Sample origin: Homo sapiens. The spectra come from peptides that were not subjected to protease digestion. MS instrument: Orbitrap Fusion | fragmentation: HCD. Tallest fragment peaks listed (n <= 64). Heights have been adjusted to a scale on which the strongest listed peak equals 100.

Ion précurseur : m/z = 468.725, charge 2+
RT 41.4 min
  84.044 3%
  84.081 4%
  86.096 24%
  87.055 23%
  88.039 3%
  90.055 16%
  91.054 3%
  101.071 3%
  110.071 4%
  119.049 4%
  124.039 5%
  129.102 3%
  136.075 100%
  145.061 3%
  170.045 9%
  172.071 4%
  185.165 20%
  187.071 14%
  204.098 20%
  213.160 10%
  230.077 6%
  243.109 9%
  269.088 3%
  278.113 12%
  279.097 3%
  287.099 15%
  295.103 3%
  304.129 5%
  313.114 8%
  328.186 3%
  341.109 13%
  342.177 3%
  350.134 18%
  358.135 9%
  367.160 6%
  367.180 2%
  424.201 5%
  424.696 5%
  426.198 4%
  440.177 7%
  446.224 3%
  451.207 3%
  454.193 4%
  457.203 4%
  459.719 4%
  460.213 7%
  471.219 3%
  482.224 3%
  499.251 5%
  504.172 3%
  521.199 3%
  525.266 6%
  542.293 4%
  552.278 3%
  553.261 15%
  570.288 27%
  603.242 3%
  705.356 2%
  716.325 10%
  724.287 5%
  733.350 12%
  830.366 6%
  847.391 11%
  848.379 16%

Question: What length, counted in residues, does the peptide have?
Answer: Residue count: 9.

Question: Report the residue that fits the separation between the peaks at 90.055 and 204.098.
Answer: A gap of 114.043 fits asparagine (N), residue mass 114.043.

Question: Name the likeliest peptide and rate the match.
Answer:
#1 VLDNGAYNA (prob. 0.99)

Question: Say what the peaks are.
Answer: 90.055: y1 | 204.098: y2 | 367.160: y3 | 724.287: y7 | 213.160: b2 | 328.186: b3 | 499.251: b5 | 570.288: b6 | 733.350: b7 | 847.391: b8 | 187.071: y2-NH3 | 350.134: y3-NH3 | 482.224: b5-NH3 | 552.278: b6-H2O | 553.261: b6-NH3 | 716.325: b7-NH3 | 830.366: b8-NH3 | 185.165: a2 | 542.293: a6 | 705.356: a7 | 459.719: precursor-H2O^2+ | 460.213: precursor-NH3^2+ | 172.071: internal NG | 230.077: internal DN | 243.109: internal NGA | 278.113: internal YN | 287.099: internal DNG | 358.135: internal DNGA | 86.096: Imm-L/I | 87.055: Imm-N | 88.039: Imm-D | 136.075: Imm-Y

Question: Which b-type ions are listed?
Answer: b2, b3, b5, b6, b7 and b8.

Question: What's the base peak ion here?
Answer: At m/z 136.075: Imm-Y, corresponding to the immonium ion of tyrosine.

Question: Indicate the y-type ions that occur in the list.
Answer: y1, y2, y3 and y7.